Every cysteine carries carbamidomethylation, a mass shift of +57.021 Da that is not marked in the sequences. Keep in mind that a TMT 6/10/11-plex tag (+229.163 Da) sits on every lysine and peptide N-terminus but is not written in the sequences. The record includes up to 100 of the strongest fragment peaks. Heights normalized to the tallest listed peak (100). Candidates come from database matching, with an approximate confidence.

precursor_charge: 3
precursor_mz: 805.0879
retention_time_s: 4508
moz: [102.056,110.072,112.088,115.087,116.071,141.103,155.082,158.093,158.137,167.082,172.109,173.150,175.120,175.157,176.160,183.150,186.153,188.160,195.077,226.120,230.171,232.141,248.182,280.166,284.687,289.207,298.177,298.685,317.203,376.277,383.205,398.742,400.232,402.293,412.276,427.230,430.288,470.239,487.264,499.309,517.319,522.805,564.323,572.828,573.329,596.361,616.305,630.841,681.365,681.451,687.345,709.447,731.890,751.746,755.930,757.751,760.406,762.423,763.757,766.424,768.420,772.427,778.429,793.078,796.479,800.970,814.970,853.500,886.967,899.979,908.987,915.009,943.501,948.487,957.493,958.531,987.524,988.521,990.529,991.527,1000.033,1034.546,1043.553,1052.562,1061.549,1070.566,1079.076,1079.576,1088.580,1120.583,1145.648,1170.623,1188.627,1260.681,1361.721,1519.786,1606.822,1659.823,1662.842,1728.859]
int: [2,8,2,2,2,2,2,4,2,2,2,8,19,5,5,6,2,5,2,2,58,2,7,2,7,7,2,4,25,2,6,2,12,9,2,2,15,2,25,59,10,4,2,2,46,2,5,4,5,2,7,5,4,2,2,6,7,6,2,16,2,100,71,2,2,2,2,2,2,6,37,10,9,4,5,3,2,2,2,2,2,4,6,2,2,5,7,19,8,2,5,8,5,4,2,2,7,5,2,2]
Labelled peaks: E immonium 102.056, R-NH3 immonium 112.088, y1-NH3 158.093, y1 175.120, internal-PAG 226.120, whole tag 230.171, y2 232.141, internal-PLS-H2O 280.166, a1 289.207, internal-PLS 298.177, b1 317.203, y4-NH3 383.205, y4 400.232, a2 402.293, b2-H2O 412.276, b2 430.288, y5-NH3 470.239, y5 487.264, b3-H3PO4 499.309, y8++ 522.805, y9-H2O++ 564.323, y9++ 573.329, b4-H3PO4 596.361, y6 616.305, y10++ 630.841, y11++ 681.365, y7 687.345, b5-H3PO4 709.447, y12++ 731.890, y13++ 760.406, parent-H3PO4+++ 772.427, b6-H3PO4 796.479, b12-H3PO4++ 814.970, b7-H3PO4 853.500, y16-H2O++ 899.979, y16++ 908.987, b14-H3PO4++ 915.009, y17-H3PO4++ 943.501, b15-H3PO4++ 958.531, y18-H3PO4++ 1000.033, y9 1145.648, b10-H3PO4 1170.623, y10 1260.681, y11 1361.721, y13 1519.786, y14 1606.822
Proposed peptides:
- SLS(ph)PLSGTTDTKAESPAGR (almost certain, 99%)
Modified residues: phosphorylation on S3 | Elemental formula: C93[13C]8H172N25[15N]2O38P | Theoretical neutral mass: 2412.2303 Da | Mass error: +4.8 ppm | Explained intensity: 65% | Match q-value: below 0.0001 | Protein: Apoptotic chromatin condensation inducer in the nucleus (Acin1, Q9JIX8)

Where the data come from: Origin (species): Mus musculus. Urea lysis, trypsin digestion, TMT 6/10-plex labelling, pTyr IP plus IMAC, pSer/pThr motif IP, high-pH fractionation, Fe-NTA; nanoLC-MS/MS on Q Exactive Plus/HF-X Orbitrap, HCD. Conditions of this sample: method: TMT labelled, phosphopeptide enrichment, LC-MS/MS. Digested with trypsin. How were the ions fragmented? By HCD.